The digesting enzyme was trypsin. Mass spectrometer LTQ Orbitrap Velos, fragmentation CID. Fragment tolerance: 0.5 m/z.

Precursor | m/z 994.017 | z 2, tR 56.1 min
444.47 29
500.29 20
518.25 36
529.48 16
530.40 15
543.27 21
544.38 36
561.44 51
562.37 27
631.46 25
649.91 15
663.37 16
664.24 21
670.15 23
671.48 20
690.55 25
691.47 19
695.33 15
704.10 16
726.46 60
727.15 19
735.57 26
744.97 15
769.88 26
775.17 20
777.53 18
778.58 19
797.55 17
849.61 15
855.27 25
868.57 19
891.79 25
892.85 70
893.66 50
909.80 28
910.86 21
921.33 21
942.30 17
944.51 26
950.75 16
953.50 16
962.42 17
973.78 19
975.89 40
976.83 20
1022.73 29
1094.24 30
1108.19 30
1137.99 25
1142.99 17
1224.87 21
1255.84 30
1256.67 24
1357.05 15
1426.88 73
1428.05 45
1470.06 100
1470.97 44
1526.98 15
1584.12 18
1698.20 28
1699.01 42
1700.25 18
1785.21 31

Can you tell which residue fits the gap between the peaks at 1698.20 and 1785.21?
Measured gap 87.01 versus residue mass 87.03: a match to serine (S).

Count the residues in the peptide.
The peptide is 18 residues long.

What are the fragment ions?
  518.25 y5
  631.46 y6 +I
  973.78 y9 +QIT
  1426.88 y13
  950.75 y17++
  561.44 b5
  1255.84 b11
  1357.05 b12 +T
  1470.06 b13 +I
  735.57 b13++
  1698.20 b15 +ID
  1785.21 b16 +S
  500.29 y5-H2O
  444.47 b4-H2O
  543.27 b5-H2O
  544.38 b5-NH3
  868.57 b8-H2O
  1256.67 b11 isotope
  1428.05 y13 isotope
  1470.97 b13 isotope

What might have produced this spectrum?
SM[Oxidation]QVVPLDKQITIIDSPS - 0.99

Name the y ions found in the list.
y5, y6, y9, y13 and y17.

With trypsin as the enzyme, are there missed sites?
1, C-terminal to K9.